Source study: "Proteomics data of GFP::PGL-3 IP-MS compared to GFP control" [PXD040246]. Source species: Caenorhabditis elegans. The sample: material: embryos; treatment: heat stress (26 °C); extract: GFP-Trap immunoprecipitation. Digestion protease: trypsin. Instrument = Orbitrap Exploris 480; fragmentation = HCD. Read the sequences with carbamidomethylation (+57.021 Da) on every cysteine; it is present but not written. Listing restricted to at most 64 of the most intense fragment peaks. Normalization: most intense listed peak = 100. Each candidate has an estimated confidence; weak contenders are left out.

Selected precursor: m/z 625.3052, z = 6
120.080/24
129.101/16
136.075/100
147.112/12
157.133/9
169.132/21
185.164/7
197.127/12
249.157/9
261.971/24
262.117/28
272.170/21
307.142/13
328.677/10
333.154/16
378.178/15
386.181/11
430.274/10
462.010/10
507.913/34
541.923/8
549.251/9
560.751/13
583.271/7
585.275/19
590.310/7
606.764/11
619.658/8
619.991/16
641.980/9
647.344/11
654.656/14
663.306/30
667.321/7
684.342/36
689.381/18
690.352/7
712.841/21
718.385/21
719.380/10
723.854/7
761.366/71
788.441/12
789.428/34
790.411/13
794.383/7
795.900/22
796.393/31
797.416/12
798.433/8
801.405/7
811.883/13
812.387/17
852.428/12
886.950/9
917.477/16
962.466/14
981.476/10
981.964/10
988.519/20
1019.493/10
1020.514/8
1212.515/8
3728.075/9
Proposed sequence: TFHAQVIIM(ox)NHPGQISNGYTPVLDCHTAHIACK
Assignment confidence: almost certain
Modified residues: oxidation on M9 | Calculated monoisotopic mass: 3745.7916 Da | Share of listed intensity explained: 54% | Backbone bonds with an ion: 16 of 32 | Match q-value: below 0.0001 | Source protein: Elongation factor 1-alpha (eef-1A.1, P53013) | Species: Caenorhabditis elegans | Precursor neutral mass: 3745.788 Da | Stretches of unproven order: T1-H3, A4-Q5, I8-Q14, S16-G18, C25-I30
Peak identities: 147.112 y1+ +K, 307.142 y2+ +C, 378.178 y3+ +A, 549.251 y9++, 1212.515 y10+ +D, 606.764 y10++, 663.306 y11++ +L, 712.841 y12++ +V, 761.366 y13++ +P, 507.913 y13+++, 811.883 y14++ +T, 386.181 b3+ +TFH, 585.275 b5+ +AQ, 684.342 b6+ +V, 797.416 b7+ +I, 795.900 b14++, 852.428 b15++ +I, 981.476 b18++ +SNG, 654.656 b18+++, 129.101 y1-H2O+, 667.321 b6-NH3+, 886.950 b16-H2O++, 169.132 internal PV-CO, 197.127 internal PV, 120.080 immonium F, 136.075 immonium Y, 812.387 y14++ M+1